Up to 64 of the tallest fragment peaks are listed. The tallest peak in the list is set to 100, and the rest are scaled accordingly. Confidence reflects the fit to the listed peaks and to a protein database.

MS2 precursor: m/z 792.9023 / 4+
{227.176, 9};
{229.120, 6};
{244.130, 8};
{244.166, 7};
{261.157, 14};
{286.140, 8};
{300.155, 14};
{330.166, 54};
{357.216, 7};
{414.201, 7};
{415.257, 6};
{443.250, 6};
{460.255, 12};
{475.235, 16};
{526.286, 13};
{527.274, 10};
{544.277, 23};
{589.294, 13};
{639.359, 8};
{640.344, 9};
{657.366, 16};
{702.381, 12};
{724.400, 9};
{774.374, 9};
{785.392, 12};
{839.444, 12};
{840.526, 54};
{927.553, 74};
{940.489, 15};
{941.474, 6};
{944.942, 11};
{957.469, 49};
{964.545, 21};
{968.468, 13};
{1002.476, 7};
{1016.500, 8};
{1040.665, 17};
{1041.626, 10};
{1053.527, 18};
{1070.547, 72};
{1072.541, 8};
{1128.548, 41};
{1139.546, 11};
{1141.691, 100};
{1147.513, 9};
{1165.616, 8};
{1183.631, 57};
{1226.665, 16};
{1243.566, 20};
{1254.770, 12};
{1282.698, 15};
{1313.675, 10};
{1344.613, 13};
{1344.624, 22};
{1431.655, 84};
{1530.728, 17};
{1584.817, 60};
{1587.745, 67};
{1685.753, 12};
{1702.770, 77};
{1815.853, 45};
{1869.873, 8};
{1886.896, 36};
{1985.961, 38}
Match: AASSNLIQGDIIVAIDGVSTDGMTHLEAQNK
Posterior probability: 0.99
Monoisotopic mass: 3167.5769 Da
Mass error: +1.0 ppm
Explained intensity: 58%
Cleavages seen: 20 of 30
Source protein: LIM domain-binding protein 3a isoform 2 (ldb3a, A0AB13ABV2)
Residues: 39-69
Species: Danio rerio
Order not fixed by the main ion series: A1-L6, Q8-D10, G22-M23, A28-Q29, N30-K31
Assigned peaks:
{227.176, 9} [internal-LI];
{229.120, 6} [internal-DI];
{244.130, 8} [y2-NH3];
{244.166, 7} [?];
{261.157, 14} [y2];
{286.140, 8} [internal-GDI];
{300.155, 14} [internal-AID];
{330.166, 54} [?];
{357.216, 7} [?];
{414.201, 7} [internal-IQGD];
{415.257, 6} [?];
{443.250, 6} [?];
{460.255, 12} [y4];
{475.235, 16} [?];
{526.286, 13} [?];
{527.274, 10} [?];
{544.277, 23} [b6];
{589.294, 13} [y5];
{639.359, 8} [?];
{640.344, 9} [?];
{657.366, 16} [b7];
{702.381, 12} [y6];
{724.400, 9} [?];
{774.374, 9} [?];
{785.392, 12} [?];
{839.444, 12} [y7];
{840.526, 54} [?];
{927.553, 74} [?];
{940.489, 15} [y8];
{941.474, 6} [?];
{944.942, 11} [?];
{957.469, 49} [b10];
{964.545, 21} [?];
{968.468, 13} [?];
{1002.476, 7} [?];
{1016.500, 8} [?];
{1040.665, 17} [?];
{1041.626, 10} [?];
{1053.527, 18} [b11-NH3];
{1070.547, 72} [b11];
{1072.541, 8} [?];
{1128.548, 41} [y10];
{1139.546, 11} [?];
{1141.691, 100} [?];
{1147.513, 9} [?];
{1165.616, 8} [b12-H2O];
{1183.631, 57} [b12];
{1226.665, 16} [?];
{1243.566, 20} [y11];
{1254.770, 12} [?];
{1282.698, 15} [b13];
{1313.675, 10} [?];
{1344.613, 13} [?];
{1344.624, 22} [y12];
{1431.655, 84} [y13];
{1530.728, 17} [y14];
{1584.817, 60} [?];
{1587.745, 67} [y15];
{1685.753, 12} [y16-NH3];
{1702.770, 77} [y16];
{1815.853, 45} [y17];
{1869.873, 8} [y18-NH3];
{1886.896, 36} [y18];
{1985.961, 38} [y19]

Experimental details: The sample material stems from Danio rerio. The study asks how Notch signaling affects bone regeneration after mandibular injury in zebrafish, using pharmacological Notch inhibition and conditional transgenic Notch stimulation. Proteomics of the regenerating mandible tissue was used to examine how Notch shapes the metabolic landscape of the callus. The sample: material: regenerating mandible tissue. The protein sample was treated with trypsin for digestion. Instrument: Q Exactive HF. Where isotope peaks gave a fragment's charge, it was converted to its singly charged m/z.